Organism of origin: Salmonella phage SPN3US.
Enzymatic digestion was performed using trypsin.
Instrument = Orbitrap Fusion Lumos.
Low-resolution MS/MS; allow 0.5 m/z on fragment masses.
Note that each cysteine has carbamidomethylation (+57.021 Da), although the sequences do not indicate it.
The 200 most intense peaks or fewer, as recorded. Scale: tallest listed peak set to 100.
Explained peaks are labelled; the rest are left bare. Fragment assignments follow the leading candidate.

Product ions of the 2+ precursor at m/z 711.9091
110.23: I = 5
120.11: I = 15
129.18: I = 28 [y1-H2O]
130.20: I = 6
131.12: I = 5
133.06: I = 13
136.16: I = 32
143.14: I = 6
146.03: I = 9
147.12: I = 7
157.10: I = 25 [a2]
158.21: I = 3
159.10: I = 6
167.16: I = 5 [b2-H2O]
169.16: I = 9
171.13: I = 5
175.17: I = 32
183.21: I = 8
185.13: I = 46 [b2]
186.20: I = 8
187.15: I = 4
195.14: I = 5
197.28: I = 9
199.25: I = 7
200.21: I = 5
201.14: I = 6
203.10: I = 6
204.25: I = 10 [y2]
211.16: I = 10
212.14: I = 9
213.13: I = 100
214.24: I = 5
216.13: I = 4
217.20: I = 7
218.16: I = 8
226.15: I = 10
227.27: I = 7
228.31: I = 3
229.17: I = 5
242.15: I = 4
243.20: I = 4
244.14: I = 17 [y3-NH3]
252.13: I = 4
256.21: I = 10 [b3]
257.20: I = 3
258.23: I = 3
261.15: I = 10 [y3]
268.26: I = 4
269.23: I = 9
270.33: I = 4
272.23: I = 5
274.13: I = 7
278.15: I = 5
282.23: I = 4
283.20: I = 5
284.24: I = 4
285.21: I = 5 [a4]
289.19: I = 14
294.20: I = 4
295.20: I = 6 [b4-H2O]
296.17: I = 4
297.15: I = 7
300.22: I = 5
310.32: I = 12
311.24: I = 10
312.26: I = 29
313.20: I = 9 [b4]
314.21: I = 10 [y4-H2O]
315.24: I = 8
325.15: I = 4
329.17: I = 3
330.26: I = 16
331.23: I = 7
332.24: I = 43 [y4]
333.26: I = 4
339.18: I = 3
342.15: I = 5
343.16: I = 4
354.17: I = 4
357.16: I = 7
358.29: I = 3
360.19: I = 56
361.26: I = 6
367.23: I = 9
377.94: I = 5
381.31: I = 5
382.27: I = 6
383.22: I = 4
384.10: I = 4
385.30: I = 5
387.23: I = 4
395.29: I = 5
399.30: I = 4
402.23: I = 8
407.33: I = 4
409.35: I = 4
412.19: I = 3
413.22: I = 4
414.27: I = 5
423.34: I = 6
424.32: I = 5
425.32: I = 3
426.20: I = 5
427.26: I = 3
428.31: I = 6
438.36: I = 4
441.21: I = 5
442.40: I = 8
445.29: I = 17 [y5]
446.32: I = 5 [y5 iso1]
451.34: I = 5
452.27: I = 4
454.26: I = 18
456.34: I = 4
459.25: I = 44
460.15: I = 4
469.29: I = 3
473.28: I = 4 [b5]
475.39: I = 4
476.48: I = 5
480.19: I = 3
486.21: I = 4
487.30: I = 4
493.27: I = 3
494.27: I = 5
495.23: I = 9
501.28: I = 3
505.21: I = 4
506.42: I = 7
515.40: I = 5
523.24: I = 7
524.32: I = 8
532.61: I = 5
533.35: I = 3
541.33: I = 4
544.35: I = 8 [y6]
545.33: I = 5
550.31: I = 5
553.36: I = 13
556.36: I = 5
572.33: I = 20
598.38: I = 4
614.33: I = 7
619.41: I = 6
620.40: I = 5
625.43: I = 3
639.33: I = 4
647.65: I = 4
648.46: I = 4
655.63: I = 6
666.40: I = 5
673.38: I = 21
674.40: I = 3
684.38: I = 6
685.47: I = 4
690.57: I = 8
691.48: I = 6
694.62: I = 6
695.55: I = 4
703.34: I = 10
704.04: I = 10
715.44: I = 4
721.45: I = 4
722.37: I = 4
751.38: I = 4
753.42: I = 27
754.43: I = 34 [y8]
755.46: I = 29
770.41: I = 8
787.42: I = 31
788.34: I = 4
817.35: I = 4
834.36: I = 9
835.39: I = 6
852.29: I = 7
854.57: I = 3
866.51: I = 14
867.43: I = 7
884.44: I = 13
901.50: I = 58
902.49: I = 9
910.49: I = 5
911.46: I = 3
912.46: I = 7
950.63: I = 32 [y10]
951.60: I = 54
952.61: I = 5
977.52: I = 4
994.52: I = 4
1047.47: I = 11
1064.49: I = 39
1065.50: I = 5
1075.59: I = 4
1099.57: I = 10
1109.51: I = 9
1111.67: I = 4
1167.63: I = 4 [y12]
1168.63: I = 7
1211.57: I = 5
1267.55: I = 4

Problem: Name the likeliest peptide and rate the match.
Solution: IAAGCPVPIVIAGGK
P(correct): 99%

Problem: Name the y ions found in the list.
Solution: y2, y3, y4, y5, y6, y8, y10 and y12.

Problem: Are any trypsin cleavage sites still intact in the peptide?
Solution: No missed cleavages.

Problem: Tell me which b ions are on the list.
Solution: b2, b3, b4 and b5.